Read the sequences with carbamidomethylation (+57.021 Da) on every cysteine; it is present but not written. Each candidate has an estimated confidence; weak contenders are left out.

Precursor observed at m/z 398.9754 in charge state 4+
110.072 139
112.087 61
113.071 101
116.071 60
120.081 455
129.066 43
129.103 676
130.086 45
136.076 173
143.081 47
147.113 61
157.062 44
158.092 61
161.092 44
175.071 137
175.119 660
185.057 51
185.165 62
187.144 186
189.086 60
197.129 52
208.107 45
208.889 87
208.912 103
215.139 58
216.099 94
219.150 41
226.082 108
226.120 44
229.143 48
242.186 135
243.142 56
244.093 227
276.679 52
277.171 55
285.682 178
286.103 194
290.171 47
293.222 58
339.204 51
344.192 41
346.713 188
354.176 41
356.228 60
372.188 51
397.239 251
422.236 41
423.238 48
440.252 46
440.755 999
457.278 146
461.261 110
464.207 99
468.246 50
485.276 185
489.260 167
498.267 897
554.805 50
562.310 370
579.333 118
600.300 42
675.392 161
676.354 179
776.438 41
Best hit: IKNEIDSTLTFRR [0.98]
Mods: none; Elemental formula: C69H117N21O22; Share of listed intensity explained: 69%; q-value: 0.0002; Protein's organism: Felis catus; Residues whose order the peaks leave open: I1-K2, T10-R12
Peak assignments: 112.087 (imm(R-17)); 120.081 (imm(F)); 158.092 (y(1)-17); 161.092 (int. ST-28); 175.119 (y(1)); 187.144 (int. TL-28); 189.086 (int. ST); 197.129 (int. TL-18); 215.139 (int. TL); 216.099 (int. NE-28); 226.082 (int. NE-18); 242.186 (b(2)); 243.142 (b(4)^2+); 244.093 (int. NE); 290.171 (y(4)^2+); 339.204 (b(3)-17); 346.713 (y(5)^2+); 354.176 (int. KNE-18); 356.228 (b(3)); 372.188 (int. KNE); 397.239 (y(6)^2+); 440.755 (y(7)^2+); 457.278 (a(4)); 461.261 (y(3)-17); 468.246 (b(4)-17); 485.276 (b(4)); 489.260 (y(8)-18^2+); 498.267 (y(8)^2+); 554.805 (y(9)^2+); 562.310 (y(4)-17); 579.333 (y(4)); 675.392 (y(5)-17); 676.354 (y(11)^2+); 776.438 (y(6)-17)

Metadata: The sample derives from Felis catus. Tissue homogenized in 8 M urea, reduced (TCEP), alkylated (iodoacetamide), trypsin digested, C18 cleaned; nanoLC DDA on Q Exactive HF, mostly 4 h gradients, three replicate runs per tissue. Conditions of this sample: material: brain tissue; health: healthy. Proteins were cut into peptides with trypsin. Spectra from Q Exactive HF, fragmentation method HCD.